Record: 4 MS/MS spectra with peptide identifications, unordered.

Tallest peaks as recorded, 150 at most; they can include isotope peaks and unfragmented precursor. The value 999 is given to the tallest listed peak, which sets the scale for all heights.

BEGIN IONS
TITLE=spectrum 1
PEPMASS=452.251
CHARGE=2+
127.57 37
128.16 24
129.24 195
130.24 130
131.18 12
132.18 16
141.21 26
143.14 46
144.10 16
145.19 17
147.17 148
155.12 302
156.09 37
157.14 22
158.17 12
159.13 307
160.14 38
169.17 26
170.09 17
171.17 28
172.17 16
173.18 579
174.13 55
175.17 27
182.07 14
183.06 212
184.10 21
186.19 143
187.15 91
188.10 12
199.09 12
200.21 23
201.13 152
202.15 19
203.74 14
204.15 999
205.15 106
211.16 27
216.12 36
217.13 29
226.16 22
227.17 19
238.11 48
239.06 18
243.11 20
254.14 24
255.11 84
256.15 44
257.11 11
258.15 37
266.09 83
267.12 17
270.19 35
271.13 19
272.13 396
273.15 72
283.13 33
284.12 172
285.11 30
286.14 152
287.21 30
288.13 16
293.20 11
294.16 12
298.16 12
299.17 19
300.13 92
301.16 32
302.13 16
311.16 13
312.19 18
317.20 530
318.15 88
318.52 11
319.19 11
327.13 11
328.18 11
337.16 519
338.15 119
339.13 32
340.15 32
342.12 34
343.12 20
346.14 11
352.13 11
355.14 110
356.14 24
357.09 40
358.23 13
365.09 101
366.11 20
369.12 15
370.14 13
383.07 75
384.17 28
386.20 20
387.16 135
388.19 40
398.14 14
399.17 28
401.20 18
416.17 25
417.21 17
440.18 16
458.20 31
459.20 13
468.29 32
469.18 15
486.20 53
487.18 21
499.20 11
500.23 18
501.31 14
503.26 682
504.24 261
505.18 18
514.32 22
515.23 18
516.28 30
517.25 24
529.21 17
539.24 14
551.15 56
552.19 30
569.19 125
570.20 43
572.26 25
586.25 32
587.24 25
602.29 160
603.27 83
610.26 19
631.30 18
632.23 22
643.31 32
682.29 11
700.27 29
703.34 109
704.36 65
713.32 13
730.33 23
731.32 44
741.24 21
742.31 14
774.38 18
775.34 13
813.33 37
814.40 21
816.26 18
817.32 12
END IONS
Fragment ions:
y1 147.17
immonium W 159.13
a2 173.18
b2-H2O 183.06
y2-H2O 186.19
b2 201.13
y2 204.15
b3-H2O 284.12
y3-NH3 300.13
y3 317.20
y4 503.26
y4 isotope 504.24
b5-H2O 569.19
b5-H2O isotope 570.20
y5 602.29
y5 isotope 603.27
b6 700.27
y6 703.34
y6 isotope 704.36
Shortlist:
  EATVWIGK (confidence 0.99)
Organism: Trichodesmium erythraeum; Precursor neutral mass: 902.487 Da

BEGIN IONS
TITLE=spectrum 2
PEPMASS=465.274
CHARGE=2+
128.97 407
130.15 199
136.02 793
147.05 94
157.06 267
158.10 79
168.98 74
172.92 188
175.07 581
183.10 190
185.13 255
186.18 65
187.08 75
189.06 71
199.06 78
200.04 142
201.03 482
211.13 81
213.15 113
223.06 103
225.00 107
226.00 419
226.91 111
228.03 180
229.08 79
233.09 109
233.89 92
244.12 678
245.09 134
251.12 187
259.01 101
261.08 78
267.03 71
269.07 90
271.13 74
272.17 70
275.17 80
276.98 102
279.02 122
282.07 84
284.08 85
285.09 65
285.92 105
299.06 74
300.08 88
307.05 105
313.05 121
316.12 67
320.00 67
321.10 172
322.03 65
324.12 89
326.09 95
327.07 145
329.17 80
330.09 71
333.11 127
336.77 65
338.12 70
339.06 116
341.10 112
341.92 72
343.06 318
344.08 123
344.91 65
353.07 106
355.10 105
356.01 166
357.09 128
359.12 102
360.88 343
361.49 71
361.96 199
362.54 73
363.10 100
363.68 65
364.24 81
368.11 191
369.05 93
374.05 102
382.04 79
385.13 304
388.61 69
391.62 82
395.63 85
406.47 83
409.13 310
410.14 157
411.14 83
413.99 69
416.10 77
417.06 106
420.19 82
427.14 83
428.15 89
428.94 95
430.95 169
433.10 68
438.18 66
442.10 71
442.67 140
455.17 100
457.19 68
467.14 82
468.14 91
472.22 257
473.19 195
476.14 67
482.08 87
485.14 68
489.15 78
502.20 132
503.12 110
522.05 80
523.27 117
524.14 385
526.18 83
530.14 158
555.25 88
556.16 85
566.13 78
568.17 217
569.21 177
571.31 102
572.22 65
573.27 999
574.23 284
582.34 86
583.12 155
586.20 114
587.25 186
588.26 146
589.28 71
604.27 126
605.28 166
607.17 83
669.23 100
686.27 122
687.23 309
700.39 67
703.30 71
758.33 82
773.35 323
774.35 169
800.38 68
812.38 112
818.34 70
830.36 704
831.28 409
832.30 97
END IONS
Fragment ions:
a2 128.97
b2 157.06
y1 175.07
b3-H2O 226.00
b3 244.12
y2-NH3 271.13
y3 385.13
y4 472.22
y5 573.27
y5 isotope 574.23
y6 686.27
y7 773.35
y7 isotope 774.35
y8 830.36
y8 isotope 831.28
Shortlist:
  VGSLTSPLR (confidence 0.99)
Organism: Trichodesmium erythraeum; Precursor neutral mass: 928.533 Da

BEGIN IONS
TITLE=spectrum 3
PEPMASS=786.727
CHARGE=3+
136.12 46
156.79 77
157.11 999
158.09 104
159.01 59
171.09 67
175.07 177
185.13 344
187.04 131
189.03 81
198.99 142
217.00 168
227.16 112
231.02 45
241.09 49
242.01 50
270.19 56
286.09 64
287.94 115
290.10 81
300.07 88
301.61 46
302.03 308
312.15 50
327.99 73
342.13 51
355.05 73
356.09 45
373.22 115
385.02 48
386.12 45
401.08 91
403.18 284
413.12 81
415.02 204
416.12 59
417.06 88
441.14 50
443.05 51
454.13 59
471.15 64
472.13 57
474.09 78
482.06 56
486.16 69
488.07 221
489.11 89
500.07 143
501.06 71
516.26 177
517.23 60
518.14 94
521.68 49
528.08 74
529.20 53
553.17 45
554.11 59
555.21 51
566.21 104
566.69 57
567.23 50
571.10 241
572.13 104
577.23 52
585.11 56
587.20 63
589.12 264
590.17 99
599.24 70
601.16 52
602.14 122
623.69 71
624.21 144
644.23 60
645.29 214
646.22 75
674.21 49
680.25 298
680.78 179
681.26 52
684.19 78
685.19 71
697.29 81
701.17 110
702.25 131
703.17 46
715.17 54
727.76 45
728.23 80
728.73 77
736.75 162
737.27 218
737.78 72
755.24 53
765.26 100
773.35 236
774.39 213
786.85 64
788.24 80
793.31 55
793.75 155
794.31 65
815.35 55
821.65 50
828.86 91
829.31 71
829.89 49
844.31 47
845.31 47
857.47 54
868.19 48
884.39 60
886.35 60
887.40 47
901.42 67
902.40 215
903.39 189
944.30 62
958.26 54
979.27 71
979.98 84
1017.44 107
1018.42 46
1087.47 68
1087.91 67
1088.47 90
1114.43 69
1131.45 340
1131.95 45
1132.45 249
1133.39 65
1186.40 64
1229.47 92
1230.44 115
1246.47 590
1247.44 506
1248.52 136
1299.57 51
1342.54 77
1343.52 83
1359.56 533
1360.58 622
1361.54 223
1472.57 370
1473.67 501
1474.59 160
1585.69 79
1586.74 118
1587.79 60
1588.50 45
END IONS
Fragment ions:
a2 or y1-H2O 157.11
y1 175.07
b2 185.13
b3 286.09
y2 290.10
b4 401.08
y3 403.18
b10++ 500.07
y4 516.26
y4 isotope 517.23
y9++ 566.21
b6 587.20
y5 645.29
y5 isotope 646.22
y11++ 680.25
b7-H2O 684.19
b7 702.25
b7 isotope 703.17
y12++ 737.27
y6 773.35
b15++ or y13++ 793.75
y14++ 828.86
b16++ 857.47
y7-H2O 884.39
y7 902.40
y17++ 979.98
y8 1017.44
y8 isotope 1018.42
y19++ 1087.47
y9-NH3 1114.43
y9 1131.45
y10-NH3 1229.47
y10 1246.47
y10 isotope 1247.44
y11 1359.56
y12 1472.57
Shortlist:
  AITDADDAIILDNDEKELLDR (confidence 0.99)
Organism: Trichodesmium erythraeum; Precursor neutral mass: 2357.159 Da

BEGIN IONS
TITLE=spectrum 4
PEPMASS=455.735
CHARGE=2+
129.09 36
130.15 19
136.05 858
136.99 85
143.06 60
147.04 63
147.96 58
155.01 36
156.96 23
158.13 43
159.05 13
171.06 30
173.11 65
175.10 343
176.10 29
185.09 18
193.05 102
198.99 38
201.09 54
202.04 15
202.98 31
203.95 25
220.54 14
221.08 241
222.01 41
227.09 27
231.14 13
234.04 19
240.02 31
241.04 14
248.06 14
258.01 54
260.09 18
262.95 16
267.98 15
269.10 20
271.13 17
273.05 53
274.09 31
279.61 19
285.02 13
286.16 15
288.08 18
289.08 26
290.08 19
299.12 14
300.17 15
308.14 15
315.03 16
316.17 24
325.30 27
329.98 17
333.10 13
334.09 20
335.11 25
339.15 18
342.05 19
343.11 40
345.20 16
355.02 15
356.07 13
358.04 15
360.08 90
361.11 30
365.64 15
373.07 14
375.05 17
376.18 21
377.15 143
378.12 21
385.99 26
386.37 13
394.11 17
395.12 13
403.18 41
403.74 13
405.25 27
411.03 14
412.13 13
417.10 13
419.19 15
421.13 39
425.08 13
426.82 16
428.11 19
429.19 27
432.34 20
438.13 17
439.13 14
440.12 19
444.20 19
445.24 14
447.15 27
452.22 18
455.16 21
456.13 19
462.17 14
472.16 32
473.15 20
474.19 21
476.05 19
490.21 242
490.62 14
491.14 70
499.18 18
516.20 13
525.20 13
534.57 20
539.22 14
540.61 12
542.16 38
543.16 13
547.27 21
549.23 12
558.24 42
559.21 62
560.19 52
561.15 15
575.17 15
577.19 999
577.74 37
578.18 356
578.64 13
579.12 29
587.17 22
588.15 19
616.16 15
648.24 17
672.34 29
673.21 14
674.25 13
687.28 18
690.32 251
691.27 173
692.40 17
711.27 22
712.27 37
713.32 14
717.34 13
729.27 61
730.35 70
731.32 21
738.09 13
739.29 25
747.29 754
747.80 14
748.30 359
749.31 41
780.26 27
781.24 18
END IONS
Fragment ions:
y1 175.10
a2 193.05
b2-H2O 202.98
b2 221.08
y2-NH3 273.05
b3-H2O 316.17
y3-NH3 360.08
y3-NH3 isotope 361.11
y3 377.15
y3 isotope 378.12
b4-H2O 403.18
b4 421.13
y4-H2O 472.16
y4 490.21
y5-H2O 559.21
y5 577.19
y6-H2O 672.34
y6-H2O isotope 673.21
y6 690.32
y7-NH3 730.35
y7-NH3 isotope 731.32
y7 747.29
Shortlist:
  YGLSLSDR (confidence 0.99)
Organism: Trichodesmium erythraeum; Precursor neutral mass: 909.455 Da

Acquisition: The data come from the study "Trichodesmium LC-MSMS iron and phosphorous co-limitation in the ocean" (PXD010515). The sample comes from Trichodesmium erythraeum IMS101. The sample: strain: IMS101. Proteins were proteolysed with trypsin. Recorded on Orbitrap Fusion. Fragment tolerance: 0.5 m/z.